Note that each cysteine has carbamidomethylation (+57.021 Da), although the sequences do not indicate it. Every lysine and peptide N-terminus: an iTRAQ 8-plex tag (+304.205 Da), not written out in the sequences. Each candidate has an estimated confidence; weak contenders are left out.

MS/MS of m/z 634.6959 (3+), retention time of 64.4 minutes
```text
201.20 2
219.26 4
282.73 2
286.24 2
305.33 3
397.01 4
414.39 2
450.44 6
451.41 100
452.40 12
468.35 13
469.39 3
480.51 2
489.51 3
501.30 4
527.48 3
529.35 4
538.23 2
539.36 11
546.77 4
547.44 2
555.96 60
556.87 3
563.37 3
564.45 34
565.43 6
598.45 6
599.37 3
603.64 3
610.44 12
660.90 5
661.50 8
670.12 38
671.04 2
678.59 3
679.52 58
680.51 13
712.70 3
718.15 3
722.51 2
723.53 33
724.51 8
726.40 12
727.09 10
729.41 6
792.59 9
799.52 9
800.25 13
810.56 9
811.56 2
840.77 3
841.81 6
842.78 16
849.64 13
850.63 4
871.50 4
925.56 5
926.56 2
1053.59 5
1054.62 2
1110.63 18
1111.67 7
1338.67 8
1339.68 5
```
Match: YAALSDQGLDIK (prob. 99%)
Modifications: only the fixed ones; Chemical formula: C71[13C]14H140N20[15N]2O26; Theoretical neutral mass: 1901.0720 Da; Share of listed intensity explained: 77%; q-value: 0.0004; Protein match: Palladin, cytoskeletal associated protein (Palld, A0A8I6ADX4); Position in protein: 1374-1385
Annotation:
y1	451.41
y2	564.45
y3	679.52
y4	792.59
y5	849.64
y6(2+)	489.51
b1	468.35
b2	539.36
b3	610.44
b4	723.53
b5	810.56
b6	925.56
b7	1053.59
b7(2+)	527.48
b8	1110.63
b8(2+)	555.96
b10	1338.67
b10(2+)	670.12
b11(2+)	726.40
b10-H2O(2+)	660.90
y1+i	452.40
b1+i	469.39
y2+i	565.43
y3+i	680.51
b4+i	724.51
b5+i	811.56
y5+i	850.63
b6+i	926.56
b7+i	1054.62
b8+i	1111.67
b10+i	1339.68

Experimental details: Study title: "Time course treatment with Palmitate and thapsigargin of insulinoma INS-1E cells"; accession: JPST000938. The sample was obtained from Rattus rattus. Sample details: material: INS-1E insulinoma cells; strain: INS-1E. The sample was digested using trypsin. The peptide ions were fragmented by CID; the mass spectrometer was LTQ Orbitrap Velos. The fragment scans are low resolution (about ±0.5 m/z).